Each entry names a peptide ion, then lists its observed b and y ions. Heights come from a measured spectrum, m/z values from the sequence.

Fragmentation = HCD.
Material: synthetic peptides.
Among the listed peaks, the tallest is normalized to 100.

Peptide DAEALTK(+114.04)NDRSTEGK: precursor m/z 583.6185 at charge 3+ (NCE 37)
  147.113,21 y1
  187.071,100 b2
  204.134,66 y2
  316.114,49 b3
  333.177,10 y3
  387.151,11 b4
  453.717,8 y8^2
  479.235,6 b8^2
  521.257,9 y5
  574.786,25 y9^2
  625.310,75 y10^2
  677.358,19 y6
  681.852,34 y11^2
  717.371,39 y12^2
  781.892,12 y13^2
  792.385,14 y7
  906.428,45 y8
  1148.565,22 y9
  1249.613,19 y10

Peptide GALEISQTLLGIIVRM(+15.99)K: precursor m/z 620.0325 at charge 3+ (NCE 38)
  129.066,13 b2
  242.150,50 b3
  294.148,6 y2
  331.705,3 y5^2
  371.193,20 b4
  416.757,7 y7^2
  450.249,14 y3
  473.299,8 y8^2
  484.277,1 b5
  529.841,5 y9^2
  549.318,18 y4
  580.365,8 y10^2
  644.394,7 y11^2
  662.402,36 y5
  687.911,16 y12^2
  744.453,7 y13^2
  775.486,14 y6
  808.974,5 y14^2
  832.507,100 y7
  945.591,55 y8
  1058.675,20 y9
  1159.723,18 y10
  1287.782,4 y11
  1374.814,2 y12

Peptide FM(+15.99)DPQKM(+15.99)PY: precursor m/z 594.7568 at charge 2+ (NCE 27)
  182.081,3 y1
  279.134,100 y2
  295.111,12 b2
  390.191,2 y6^2
  410.138,17 b3
  426.169,8 y3
  455.694,7 b7^2
  504.220,3 b8^2
  521.223,2 y8^2
  554.264,7 y4
  635.249,5 b5
  682.323,2 y5
  763.344,17 b6
  779.376,24 y6
  894.403,14 y7
  910.380,46 b7
  1041.438,1 y8

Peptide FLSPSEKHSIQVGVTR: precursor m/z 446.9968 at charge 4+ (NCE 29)
  175.119,15 y1
  216.632,2 y4^2
  261.160,30 b2
  266.166,5 y5^2
  276.167,23 y2
  330.195,2 y6^2
  348.192,10 b3
  375.235,18 y3
  395.211,75 b7^2
  418.887,2 b11^3
  430.253,2 y8^2
  432.257,100 y4
  445.245,7 b4
  447.581,30 y12^3
  463.740,17 b8^2
  479.932,35 y13^3
  498.783,12 y9^2
  507.256,8 b9^2
  508.942,43 y14^3
  531.325,47 y5
  546.637,5 y15^3
  562.830,2 y10^2
  563.798,10 b10^2
  627.352,5 y11^2
  627.828,25 b11^2
  659.383,25 y6
  670.868,15 y12^2
  677.362,2 b12^2
  719.394,17 y13^2
  762.910,3 y14^2
  772.468,7 y7
  789.414,17 b7
  859.500,8 y8
  996.559,3 y9

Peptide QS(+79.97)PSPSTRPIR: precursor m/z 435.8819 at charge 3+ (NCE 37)
  175.119,37 y1
  296.064,3 b2
  321.706,5 y5^2
  365.222,17 y6^2
  385.256,25 y3
  413.748,100 y7^2
  457.264,76 y8^2
  505.791,41 y9^2
  826.489,4 y7